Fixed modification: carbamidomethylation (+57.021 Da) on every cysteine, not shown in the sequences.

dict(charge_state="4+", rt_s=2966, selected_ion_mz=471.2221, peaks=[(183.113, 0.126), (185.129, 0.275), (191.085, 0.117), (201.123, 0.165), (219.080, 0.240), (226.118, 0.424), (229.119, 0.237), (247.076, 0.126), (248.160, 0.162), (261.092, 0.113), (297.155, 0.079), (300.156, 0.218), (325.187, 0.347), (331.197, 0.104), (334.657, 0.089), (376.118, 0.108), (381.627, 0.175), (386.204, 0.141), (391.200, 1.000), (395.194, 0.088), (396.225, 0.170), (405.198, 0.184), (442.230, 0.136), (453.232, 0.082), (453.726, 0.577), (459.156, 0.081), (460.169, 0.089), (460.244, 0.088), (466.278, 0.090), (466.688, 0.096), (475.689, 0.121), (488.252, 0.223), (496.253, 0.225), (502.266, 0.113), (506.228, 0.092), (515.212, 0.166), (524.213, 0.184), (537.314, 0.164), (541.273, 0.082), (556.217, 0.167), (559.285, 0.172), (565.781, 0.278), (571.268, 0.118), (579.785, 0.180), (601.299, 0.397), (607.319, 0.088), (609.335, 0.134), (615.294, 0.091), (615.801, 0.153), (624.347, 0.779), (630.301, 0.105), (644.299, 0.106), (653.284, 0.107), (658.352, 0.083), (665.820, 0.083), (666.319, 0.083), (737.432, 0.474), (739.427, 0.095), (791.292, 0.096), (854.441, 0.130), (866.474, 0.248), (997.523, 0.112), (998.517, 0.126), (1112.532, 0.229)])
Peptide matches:
  APQVYVLPPPEEEM(ox)TK and a calcium ion in place of two protons (+37.947 Da), position not fixed by the fragments - 40%
Observed mass: 1880.859 Da
Annotated peaks: 248.160 = y2; 395.194 = y3; 653.284 = y5; 556.217 = y9++; 297.155 = b3; 396.225 = b4; 559.285 = b5; 658.352 = b6; 331.197 = y3-CH4SO; 506.228 = y4-H2O; 524.213 = y9-CH4SO++; 541.273 = b5-H2O

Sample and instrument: The enzyme used for digestion was trypsin. Fragmentation by HCD; spectra measured on Q Exactive.